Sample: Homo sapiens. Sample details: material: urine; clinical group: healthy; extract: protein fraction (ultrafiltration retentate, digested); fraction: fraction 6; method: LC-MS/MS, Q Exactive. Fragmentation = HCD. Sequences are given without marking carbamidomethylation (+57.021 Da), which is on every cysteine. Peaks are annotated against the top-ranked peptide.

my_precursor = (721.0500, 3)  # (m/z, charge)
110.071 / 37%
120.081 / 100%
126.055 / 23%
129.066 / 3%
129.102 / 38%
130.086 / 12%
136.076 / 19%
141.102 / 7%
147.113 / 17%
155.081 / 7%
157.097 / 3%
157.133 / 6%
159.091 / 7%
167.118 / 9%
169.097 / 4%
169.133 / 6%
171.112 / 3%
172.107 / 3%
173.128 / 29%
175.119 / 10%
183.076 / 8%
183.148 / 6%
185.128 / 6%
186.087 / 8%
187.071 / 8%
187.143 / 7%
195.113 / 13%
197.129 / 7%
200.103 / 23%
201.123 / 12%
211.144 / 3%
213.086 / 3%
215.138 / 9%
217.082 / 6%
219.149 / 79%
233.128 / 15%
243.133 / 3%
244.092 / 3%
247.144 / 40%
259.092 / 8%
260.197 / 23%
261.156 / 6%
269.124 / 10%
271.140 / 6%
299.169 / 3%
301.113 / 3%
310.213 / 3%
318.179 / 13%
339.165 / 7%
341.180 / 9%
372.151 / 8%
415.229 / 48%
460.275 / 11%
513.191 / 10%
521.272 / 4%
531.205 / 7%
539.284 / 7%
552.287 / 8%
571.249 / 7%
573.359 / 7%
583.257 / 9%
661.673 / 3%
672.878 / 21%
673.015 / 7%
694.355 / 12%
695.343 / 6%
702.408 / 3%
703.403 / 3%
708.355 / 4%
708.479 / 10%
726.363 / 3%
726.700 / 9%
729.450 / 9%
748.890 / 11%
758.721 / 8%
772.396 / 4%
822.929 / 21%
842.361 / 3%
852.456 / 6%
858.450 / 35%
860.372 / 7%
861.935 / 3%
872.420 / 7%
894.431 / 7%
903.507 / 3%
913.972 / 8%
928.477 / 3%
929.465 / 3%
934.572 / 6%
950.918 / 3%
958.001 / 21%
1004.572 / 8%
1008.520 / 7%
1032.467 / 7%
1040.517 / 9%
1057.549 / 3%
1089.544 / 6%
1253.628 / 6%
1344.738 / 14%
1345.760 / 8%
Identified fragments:
- y1, 147.113
- y2, 260.197
- y4, 460.275
- y5, 573.359
- y7, 729.450
- y9, 1004.572
- y12, 1344.738
- y12(2+), 672.878
- y16(2+), 822.929
- y17(2+), 858.450
- y19(2+), 958.001
- b2, 247.144
- b3, 318.179
- y1-H2O, 129.102
- y1-NH3, 130.086
- y18-NH3(2+), 913.972
- a2, 219.149
- internal AGG, 186.087
- internal GAD, 244.092
- internal AQA, 271.140
- internal VAQ, 299.169
- internal GGAD, 301.113
- internal PDK, 341.180
- immonium F, 120.081
Possible sequences:
1) FVAQAGGADPDKFQGVIAELK | 0.99
Modified residues: none
Formula: C98H153N25O30
Monoisotopic mass: 2160.1215 Da
Precursor mass error: +3.1 ppm
Bond coverage: 11 of 20
Protein's organism: Homo sapiens
Residues whose order the peaks leave open: F1-V2, G6-D9, P10-K12, F13-Q14, G15-V16, A18-E19